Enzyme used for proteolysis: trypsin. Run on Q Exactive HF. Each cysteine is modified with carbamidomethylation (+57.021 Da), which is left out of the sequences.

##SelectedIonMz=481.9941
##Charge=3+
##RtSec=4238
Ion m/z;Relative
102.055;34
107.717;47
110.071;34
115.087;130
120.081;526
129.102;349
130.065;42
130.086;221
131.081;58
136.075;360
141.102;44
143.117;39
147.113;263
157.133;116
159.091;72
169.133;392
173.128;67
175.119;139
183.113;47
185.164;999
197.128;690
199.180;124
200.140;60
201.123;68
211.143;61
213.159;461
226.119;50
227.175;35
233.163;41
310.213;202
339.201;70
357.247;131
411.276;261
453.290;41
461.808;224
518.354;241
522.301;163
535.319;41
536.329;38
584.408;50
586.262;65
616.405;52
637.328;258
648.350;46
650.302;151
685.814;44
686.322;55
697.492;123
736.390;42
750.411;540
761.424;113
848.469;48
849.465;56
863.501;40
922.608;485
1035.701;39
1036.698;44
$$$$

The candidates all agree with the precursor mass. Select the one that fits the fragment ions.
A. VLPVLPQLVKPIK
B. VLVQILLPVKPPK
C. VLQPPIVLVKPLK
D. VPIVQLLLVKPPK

It is A, VLPVLPQLVKPIK.

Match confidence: 99%
Annotated peaks:
| m/z | ion |
|---|---|
| 185.164 | a2 |
| 922.608 | y8 |
| 213.159 | b2 |
| 129.102 | y1-H2O |
| 147.113 | y1 |
| 411.276 | y11 3+ |
| 518.354 | y9 2+ |
| 461.808 | y8 2+ |
| 130.086 | y1-NH3 |
| 310.213 | b3 |
| 357.247 | y3 |
| 697.492 | y6 |
| 339.201 | int LPQ |
| 616.405 | y11 2+ |
| 584.408 | y5 |
| 1036.698 | y9 isotope |
| 453.290 | y8-NH3 2+ |
| 1035.701 | y9 |